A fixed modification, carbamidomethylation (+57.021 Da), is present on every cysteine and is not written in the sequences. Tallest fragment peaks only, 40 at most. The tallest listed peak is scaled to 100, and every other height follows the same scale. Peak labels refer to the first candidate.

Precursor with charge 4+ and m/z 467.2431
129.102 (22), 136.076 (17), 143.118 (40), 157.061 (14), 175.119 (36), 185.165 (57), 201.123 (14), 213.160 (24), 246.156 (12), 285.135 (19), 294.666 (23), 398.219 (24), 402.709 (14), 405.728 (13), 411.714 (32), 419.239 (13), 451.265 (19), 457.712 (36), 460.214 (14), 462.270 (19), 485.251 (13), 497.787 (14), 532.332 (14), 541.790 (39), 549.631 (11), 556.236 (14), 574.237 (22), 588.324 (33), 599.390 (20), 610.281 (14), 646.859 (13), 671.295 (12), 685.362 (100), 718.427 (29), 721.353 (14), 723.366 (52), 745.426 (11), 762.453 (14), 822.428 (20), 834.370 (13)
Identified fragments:
y1 +R	175.12
y2 +A	246.16
y6	685.36
y7 +H	822.43
y7^2	411.71
y8^2 +F	485.25
y9^2 +L	541.79
y11^2 +PL	646.86
b6	671.30
y7-18^2	402.71
b5-18	556.24
int. LFH	398.22
Peptide call: SDQKDPLLFHPNEVAR
Assignment confidence: 0.99
PTMs: none
Formula: C82H128N24O26
Calculated mass: 1864.9432 Da
Precursor neutral mass: 1864.943 Da
Stretches of unproven order: S1-D5, P11-V14

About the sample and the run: The study examines how naturally resistant marine Synechococcus cyanobacteria resist infection by specialist and generalist cyanophages, and whether resistance acts outside the cell (blocking entry) or inside it (arrest during infection). Proteomics was run on cyanobacterial cultures infected with cyanophages, plus an uninfected culture. The sample: organism: Synechococcus; treatment: uninfected. Protease for the digest: trypsin. Acquisition details: instrument Q Exactive, fragmentation HCD.